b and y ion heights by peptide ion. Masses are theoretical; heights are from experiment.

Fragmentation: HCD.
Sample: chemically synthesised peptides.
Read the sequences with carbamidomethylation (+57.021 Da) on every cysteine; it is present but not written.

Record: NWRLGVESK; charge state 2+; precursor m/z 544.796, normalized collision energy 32
147.113   38 y1
234.145   100 y2
301.130   5 b2
314.172   1 b5^2
363.187   10 y3
363.706   1 b6^2
394.735   1 y7^2
428.227   3 b7^2
457.231   14 b3
462.256   2 y4
471.743   2 b8^2
487.775   19 y8^2
519.277   8 y5
570.315   5 b4
627.336   11 b5
632.361   10 y6
726.405   31 b6
788.462   12 y7
855.447   92 b7
942.479   22 b8
974.542   6 y8

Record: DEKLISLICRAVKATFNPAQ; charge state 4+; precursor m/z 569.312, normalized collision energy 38
147.076   100 y1
245.077   10 b2
315.166   5 y3
373.172   11 b3
486.256   35 b4
599.340   14 b5
650.358   18 b11^2
654.028   10 b17^3
686.379   9 b18^3
699.892   25 b12^2
763.940   5 b13^2
799.456   13 b7
799.458   13 b14^2

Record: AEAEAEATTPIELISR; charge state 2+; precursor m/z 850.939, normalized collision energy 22
175.119   2 y1
201.087   18 b2
262.151   14 y2
272.124   25 b3
375.235   8 y3
401.167   30 b4
472.204   28 b5
488.319   7 y4
601.246   33 b6
615.340   1 y11^2
617.362   6 y5
650.859   2 y12^2
672.284   34 b7
715.380   5 y13^2
730.446   1 y6
750.899   11 y14^2
773.331   21 b8
815.420   1 y15^2
827.499   100 y7
874.379   15 b9
928.546   58 y8
1029.594   77 y9
1084.516   1 b11
1100.631   69 y10
1213.558   1 b12
1229.674   44 y11
1300.711   30 y12
1326.642   2 b13
1429.753   5 y13
1439.726   3 b14
1500.790   3 y14
1526.758   1 b15

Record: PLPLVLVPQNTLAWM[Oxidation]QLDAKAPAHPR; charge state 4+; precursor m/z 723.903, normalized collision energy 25
175.119   2 y1
211.144   12 b2
421.281   3 b4
512.930   2 y13^3
520.349   10 b5
577.320   3 y5
633.433   27 b6
675.851   3 y12^2
721.037   100 y19^3
732.502   22 b7
754.060   17 y20^3
768.891   16 y13^2
804.409   41 y14^2
860.951   21 y15^2
862.472   4 y23^3
894.823   10 y24^3
911.475   18 y16^2
968.497   19 y17^2
1081.052   24 y19^2
1130.586   3 y20^2

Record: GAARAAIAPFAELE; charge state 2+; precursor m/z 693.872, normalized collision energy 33
148.060   23 y1
261.145   46 y2
306.185   1 b7^2
341.703   8 b8^2
356.204   3 b4
390.230   61 b9^2
461.224   3 y4
463.764   28 b10^2
498.278   8 b6
499.283   30 b11^2
563.804   7 b12^2
594.325   1 y11^2
611.362   35 b7
620.346   1 b13^2
665.362   1 y13^2
682.399   100 b8
705.345   10 y6
776.383   4 y7
779.452   1 b9
926.521   26 b10
997.558   22 b11
1126.600   65 b12
1239.684   2 b13